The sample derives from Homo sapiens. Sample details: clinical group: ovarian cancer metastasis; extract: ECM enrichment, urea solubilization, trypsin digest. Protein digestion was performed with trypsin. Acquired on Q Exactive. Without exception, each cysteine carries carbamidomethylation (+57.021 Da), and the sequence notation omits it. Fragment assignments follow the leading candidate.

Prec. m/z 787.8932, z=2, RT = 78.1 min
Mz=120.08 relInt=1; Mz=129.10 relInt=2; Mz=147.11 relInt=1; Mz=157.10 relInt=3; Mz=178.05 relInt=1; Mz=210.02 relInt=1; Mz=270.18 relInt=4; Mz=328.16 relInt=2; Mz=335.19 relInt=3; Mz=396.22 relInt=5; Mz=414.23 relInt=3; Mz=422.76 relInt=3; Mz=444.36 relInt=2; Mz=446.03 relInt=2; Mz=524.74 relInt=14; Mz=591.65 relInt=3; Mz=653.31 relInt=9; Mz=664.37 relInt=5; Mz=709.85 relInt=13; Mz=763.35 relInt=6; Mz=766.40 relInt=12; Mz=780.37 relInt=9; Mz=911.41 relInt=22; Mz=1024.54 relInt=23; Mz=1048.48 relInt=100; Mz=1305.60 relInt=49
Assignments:
- a1, 129.10
- y1, 147.11
- b1, 157.10
- b2, 270.18
- y3, 335.19
- b4-H2O, 396.22
- b4, 414.23
- y9++, 524.74
- y12++, 653.31
- b6, 664.37
- y13++, 709.85
- y7-NH3, 763.35
- y7, 780.37
- y8, 911.41
- b9, 1024.54
- y9, 1048.48
- y12, 1305.60
Top candidate: (carb)-IISGIHMQTSESTK
Match confidence: fairly confident, 85%
Modifications: carbamylation on the N-terminus
Elemental formula: C65H111N19O24S
Calculated monoisotopic mass: 1573.7770 Da
Precursor error: -3.3 ppm
Share of listed intensity explained: 91%
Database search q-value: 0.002
Protein: Platelet endothelial cell adhesion molecule (PECAM1, P16284)
Position in protein: 210-223
Species: Homo sapiens